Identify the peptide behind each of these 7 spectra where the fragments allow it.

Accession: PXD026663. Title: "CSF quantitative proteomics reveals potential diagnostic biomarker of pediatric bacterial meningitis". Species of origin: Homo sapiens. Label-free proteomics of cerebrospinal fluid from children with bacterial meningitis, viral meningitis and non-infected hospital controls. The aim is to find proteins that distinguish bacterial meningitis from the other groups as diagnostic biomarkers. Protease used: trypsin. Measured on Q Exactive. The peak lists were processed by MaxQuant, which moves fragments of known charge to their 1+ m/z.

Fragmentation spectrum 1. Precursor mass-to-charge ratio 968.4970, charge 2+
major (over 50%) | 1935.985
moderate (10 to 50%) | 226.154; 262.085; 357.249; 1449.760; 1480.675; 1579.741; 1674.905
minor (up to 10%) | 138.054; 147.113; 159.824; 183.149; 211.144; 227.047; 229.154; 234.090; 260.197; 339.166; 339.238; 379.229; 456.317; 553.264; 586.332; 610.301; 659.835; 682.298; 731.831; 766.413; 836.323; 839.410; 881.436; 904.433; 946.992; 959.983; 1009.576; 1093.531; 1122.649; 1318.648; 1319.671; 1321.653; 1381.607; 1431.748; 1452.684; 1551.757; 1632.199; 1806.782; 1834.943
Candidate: TC[Carbamidomethyl]PKPDDLPFSTVVPLK with a sodium ion in place of a proton (+21.982 Da); the site is not settled [good]
Fragment assignments: {"y1+": 147.11, "int(LP-CO)": 183.15, "int(LP)": 211.14, "int(PK)": 226.15, "a2+": 234.09, "y2+": 260.20, "b2+": 262.09, "y3-H2O+": 339.24, "y3+": 357.25, "y4+": 456.32, "b12-H2O++": 682.30, "b13-H2O++": 731.83, "b7+": 836.32, "prec-NH3++": 959.98, "b12+": 1381.61, "y13-H2O+": 1431.75, "y13+": 1449.76, "a13+": 1452.68, "b13+": 1480.68, "a14+": 1551.76, "b14+": 1579.74, "y15+": 1674.91, "y16+": 1834.94, "prec+": 1935.99}

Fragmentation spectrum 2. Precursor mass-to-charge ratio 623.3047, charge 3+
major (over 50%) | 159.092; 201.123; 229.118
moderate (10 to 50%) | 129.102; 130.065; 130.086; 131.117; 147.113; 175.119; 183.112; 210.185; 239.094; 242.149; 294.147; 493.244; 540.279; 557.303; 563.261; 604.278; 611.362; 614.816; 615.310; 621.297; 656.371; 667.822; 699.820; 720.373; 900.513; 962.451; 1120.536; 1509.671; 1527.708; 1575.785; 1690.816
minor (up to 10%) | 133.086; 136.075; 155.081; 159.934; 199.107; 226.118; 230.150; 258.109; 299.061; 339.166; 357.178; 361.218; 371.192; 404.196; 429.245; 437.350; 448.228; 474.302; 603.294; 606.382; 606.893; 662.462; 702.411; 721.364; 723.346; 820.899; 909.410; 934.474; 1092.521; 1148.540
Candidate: LDLQEINNWVQAQM[Oxidation]K plus a sodium ion in place of a proton (+21.982 Da), site not determined [good]
Fragment assignments: {"y1-H2O+": 129.10, "y1-NH3+": 130.09, "y1+": 147.11, "immonium W": 159.09, "a2+": 201.12, "b2+": 229.12, "y2-CH4SO+": 230.15, "int(LQ)": 242.15, "y2+": 294.15, "int(DLQ)": 357.18, "y3-H2O+": 404.20, "y4-CH4SO+": 429.25, "y4+": 493.24, "y5-CH4SO+": 557.30, "y5-NH3+": 604.28, "b5+": 621.30, "y6-CH4SO+": 656.37, "y11-CH4SO++": 667.82, "y11++": 699.82, "y6+": 720.37, "b8+": 962.45, "a9+": 1120.54, "b9+": 1148.54, "y12-NH3+": 1509.67, "y13-CH4SO+": 1575.79, "y14-CH4SO+": 1690.82}

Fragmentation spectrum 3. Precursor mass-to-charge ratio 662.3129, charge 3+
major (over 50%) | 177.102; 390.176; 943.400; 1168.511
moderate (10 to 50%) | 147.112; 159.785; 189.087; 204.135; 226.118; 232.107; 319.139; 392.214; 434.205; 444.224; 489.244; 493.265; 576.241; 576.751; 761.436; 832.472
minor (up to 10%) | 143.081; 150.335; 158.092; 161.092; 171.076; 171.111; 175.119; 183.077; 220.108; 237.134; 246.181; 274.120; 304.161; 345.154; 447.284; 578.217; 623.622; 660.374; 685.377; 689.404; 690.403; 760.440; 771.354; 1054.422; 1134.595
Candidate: [Carbamidomethyl]-FNAVLTNPQGDYDTSTGK [fair]
Fragment assignments: {"y1+": 147.11, "int(TS-CO)": 161.09, "int(TS-H2O)": 171.08, "a1+": 177.10, "int(TS)": 189.09, "y2+": 204.14, "int(PQ)": 226.12, "b2+": 319.14, "b3+": 390.18, "y4+": 392.21, "b4+": 489.24, "y5+": 493.27, "y11-NH3++": 576.24, "y7+": 771.35, "y9+": 943.40, "y10-NH3+": 1054.42, "y11+": 1168.51}

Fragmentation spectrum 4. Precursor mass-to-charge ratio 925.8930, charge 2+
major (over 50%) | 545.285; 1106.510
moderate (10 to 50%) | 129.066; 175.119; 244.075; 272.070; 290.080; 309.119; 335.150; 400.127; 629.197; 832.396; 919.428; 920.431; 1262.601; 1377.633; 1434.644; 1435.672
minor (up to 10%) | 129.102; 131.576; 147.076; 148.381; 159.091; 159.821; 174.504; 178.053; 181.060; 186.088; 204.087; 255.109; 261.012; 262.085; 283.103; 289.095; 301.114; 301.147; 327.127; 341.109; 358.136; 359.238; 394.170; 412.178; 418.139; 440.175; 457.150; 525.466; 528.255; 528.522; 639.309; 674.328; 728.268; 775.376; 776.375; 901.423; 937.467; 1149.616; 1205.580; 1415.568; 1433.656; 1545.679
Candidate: none found

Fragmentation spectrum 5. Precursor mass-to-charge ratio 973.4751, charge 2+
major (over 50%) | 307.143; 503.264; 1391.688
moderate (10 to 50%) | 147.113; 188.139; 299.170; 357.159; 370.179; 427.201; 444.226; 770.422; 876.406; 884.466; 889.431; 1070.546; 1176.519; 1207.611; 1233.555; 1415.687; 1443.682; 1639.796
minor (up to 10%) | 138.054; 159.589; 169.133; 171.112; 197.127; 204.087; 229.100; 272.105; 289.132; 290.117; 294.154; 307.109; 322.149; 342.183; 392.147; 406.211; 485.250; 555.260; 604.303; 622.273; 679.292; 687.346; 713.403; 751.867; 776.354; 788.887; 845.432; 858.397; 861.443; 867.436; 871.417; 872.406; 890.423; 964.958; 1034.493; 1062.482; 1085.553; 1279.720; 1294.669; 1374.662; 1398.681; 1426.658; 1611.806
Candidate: C[Pyro-carbamidomethyl]ILGQPSHWNGPLPVC[Carbamidomethyl]K [fair]
Fragment assignments: {"y1+": 147.11, "int(PV-CO)": 169.13, "int(LG)": 171.11, "int(PV)": 197.13, "a2+": 229.10, "y2-H2O+": 289.13, "y2-NH3+": 290.12, "int(LGQ)": 299.17, "y2+": 307.14, "int(PSH)": 322.15, "a3+": 342.18, "int(PVC[Carbamidomethyl])": 357.16, "b3+": 370.18, "y3+": 406.21, "b4+": 427.20, "y4-H2O+": 485.25, "y4+": 503.26, "b5+": 555.26, "y10++": 604.30, "int(PSHWN)": 622.27, "int(PSHWNG)": 679.29, "y12-H2O++": 687.35, "y6+": 713.40, "y13-NH3++": 751.87, "y7+": 770.42, "y14++": 788.89, "y15++": 845.43, "b8-H2O+": 858.40, "y8-NH3+": 867.44, "b8+": 876.41, "y8+": 884.47, "prec-NH3++": 964.96, "a9+": 1034.49, "b9+": 1062.48, "y9+": 1070.55, "b10+": 1176.52, "y10+": 1207.61, "b11+": 1233.56, "y12-NH3+": 1374.66, "y12+": 1391.69, "a13+": 1415.69, "b13-NH3+": 1426.66, "b13+": 1443.68, "a15+": 1611.81, "b15+": 1639.80}

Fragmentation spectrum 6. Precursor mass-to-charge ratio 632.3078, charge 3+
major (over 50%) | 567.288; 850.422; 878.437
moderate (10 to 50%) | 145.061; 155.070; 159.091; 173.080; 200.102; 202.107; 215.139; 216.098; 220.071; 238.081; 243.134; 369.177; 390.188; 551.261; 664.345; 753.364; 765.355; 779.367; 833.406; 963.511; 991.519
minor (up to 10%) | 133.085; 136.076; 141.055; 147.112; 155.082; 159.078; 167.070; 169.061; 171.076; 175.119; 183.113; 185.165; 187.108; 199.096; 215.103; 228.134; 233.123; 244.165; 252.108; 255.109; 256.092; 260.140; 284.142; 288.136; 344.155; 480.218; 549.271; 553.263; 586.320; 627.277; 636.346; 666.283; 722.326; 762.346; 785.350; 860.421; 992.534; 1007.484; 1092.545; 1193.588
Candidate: SGAQATWTELPWPH[Carbamidomethyl]EK [tentative]; SGAQATWTELPWPHE[Carbamidomethyl]K [speculative]
Same sequence; the site is what is uncertain.
Fragment assignments (first sequence): {"b2+": 145.06, "y1+": 147.11, "immonium W": 159.09, "b3+": 216.10, "b4+": 344.16, "y4-H2O+": 549.27, "y4+": 567.29, "y5+": 753.36, "b8-H2O+": 785.35, "y6+": 850.42, "y7+": 963.51, "y8+": 1092.55, "y9+": 1193.59}

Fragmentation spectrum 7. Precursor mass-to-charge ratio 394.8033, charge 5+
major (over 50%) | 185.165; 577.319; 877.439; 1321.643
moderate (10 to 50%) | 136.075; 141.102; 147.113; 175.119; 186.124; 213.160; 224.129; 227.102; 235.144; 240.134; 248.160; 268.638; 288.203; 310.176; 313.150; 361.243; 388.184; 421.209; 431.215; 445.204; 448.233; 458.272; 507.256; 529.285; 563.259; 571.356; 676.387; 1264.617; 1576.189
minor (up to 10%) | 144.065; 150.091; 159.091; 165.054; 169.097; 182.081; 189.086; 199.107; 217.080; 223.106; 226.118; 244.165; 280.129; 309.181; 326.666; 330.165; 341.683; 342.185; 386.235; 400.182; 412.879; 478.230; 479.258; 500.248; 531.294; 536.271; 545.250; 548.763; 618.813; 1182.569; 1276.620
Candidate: [Carbamidomethyl]-SGKDPNHFRPAGLPEKY [speculative]
Fragment assignments: {"immonium Y": 136.08, "y1+": 182.08, "b4++": 223.11, "int(PAG)": 226.12, "y4++": 268.64, "y2+": 310.18, "b3-NH3+": 313.15, "y3-H2O+": 421.21, "b4+": 445.20, "y4+": 536.27, "b9++": 548.76, "b11+": 1264.62, "b12+": 1321.64}